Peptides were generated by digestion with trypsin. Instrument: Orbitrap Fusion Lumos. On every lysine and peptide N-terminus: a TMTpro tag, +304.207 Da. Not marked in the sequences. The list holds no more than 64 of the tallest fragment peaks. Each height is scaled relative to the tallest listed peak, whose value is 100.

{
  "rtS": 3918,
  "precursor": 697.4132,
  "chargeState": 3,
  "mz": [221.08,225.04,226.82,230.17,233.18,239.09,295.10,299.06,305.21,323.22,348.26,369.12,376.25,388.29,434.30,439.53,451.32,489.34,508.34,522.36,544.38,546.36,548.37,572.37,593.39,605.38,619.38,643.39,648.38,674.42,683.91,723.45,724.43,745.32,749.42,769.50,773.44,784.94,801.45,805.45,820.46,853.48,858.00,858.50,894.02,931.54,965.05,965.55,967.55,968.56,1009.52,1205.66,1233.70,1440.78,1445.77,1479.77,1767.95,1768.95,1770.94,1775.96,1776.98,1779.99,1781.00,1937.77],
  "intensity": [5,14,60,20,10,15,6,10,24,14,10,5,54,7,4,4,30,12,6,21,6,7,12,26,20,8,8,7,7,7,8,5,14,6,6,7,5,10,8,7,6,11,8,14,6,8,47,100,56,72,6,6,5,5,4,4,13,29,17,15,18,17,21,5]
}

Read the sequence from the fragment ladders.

Precursor: m/z 697.4132; charge: 3+; neutral mass: 2089.218 Da.

Start at 19.018 (water plus a proton) and follow the y series from the C-terminus:
y1 451.32: +432.30 = K(+304.21)
y2 522.36: +71.04 = A
y3 593.39: +71.03 = A
y4 724.43: +131.04 = M
y5 853.48: +129.05 = E
End of the y ladder to MH+: 1236.75 = a stretch of undetermined residues

With a proton (1.007) as the starting point, the b ladder from the N-terminus reads:
b1 376.25: +375.24 = A with the terminal +304.21
b2 489.34: +113.09 = L/I
b3 546.36: +57.02 = G
b4 674.42: +128.06 = Q
b5 805.45: +131.03 = M

b 805.45 plus y 853.48 differs from the neutral mass plus two protons by 432.30 = K(+304.21)

The assignment is ALGQMKEMAAK, and calculation gives its mass as 2089.221 Da. The ladders do not distinguish L from I.

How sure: confident, 99%
Assigned peaks: 451.32 [y1]; 522.36 [y2]; 593.39 [y3]; 724.43 [y4]; 853.48 [y5]; 643.39 [y6 2+]; 801.45 [y9 2+]; 858.00 [y10 2+]; 376.25 [b1]; 489.34 [b2]; 546.36 [b3]; 674.42 [b4]; 805.45 [b5]; 619.38 [b6 2+]; 683.91 [b7 2+]; 749.42 [b8 2+]; 784.94 [b9 2+]; 820.46 [b10 2+]; 348.26 [a1]; 305.21 [whole tag]; 858.50 [y10 2+ 13C]